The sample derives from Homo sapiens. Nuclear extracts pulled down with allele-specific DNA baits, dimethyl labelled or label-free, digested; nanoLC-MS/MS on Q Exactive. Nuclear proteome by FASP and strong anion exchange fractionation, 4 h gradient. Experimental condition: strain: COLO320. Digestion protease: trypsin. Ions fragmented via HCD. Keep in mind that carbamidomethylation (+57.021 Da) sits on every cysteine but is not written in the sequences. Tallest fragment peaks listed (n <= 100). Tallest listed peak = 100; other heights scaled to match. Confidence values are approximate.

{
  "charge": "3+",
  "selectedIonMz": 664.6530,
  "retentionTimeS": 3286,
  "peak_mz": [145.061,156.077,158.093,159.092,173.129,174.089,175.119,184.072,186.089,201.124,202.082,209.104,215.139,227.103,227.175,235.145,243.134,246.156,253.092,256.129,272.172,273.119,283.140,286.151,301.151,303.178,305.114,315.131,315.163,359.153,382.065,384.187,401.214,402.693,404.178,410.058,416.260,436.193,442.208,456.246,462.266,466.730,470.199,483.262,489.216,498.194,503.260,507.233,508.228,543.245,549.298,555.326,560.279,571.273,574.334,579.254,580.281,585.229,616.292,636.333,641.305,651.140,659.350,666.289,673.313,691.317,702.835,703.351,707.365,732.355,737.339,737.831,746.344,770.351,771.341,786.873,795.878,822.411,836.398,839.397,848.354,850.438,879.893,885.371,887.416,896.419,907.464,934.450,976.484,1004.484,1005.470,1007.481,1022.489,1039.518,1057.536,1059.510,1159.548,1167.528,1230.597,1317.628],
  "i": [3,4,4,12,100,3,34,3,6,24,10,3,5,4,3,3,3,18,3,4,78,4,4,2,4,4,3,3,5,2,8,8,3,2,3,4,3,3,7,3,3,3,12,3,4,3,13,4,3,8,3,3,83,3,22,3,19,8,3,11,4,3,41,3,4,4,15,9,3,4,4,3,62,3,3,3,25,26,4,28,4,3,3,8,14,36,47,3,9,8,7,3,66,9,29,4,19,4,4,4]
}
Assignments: 175.119 is y1 +R | 303.178 is y2 +Q | 416.260 is y3 +I | 574.334 is y5 +GT | 850.438 is y7 +FE | 907.464 is y8 +G | 1022.489 is y9 +N(+0.98) | 1159.548 is y10 +H | 580.281 is y10^2 | 1230.597 is y11 +A | 1317.628 is y12 +S | 702.835 is y13^2 +S | 746.344 is y14^2 +S | 795.878 is y15^2 +V | 839.397 is y16^2 +S | 896.419 is y17^2 +N | 201.124 is b2 +SL | 315.163 is b3 +N | 543.245 is b11^2 | 158.093 is y1-NH3 | 286.151 is y2-NH3 | 1004.484 is y9-H2O | 1005.470 is y9-NH3 | 737.339 is y14-H2O^2 | 737.831 is y14-NH3^2 | 786.873 is y15-H2O^2 | 887.416 is y17-H2O^2 | 384.187 is b4-H2O | 483.262 is b5-H2O | 571.273 is b6-NH3 | 836.398 is b17-H2O^2 | 173.129 is a2 | 174.089 is internal-NS-CO | 184.072 is internal-NS-H2O | 202.082 is internal-NS | 209.104 is internal-AH | 215.139 is internal-TI | 253.092 is internal-HN(+0.98) | 283.140 is internal-NSV-H2O | 301.151 is internal-NSV
Peptide matches:
1. SLNSVSSSAHN(+0.98)GFEGTIQR | 0.99
Modifications: deamidation on N11; Molecular formula: C82H130N26O32; Monoisotopic mass: 1990.9344 Da; Intensity explained: 54%; Organism: Homo sapiens; Order not shown by the fragments: S1-L2, F13-E14, G15-T16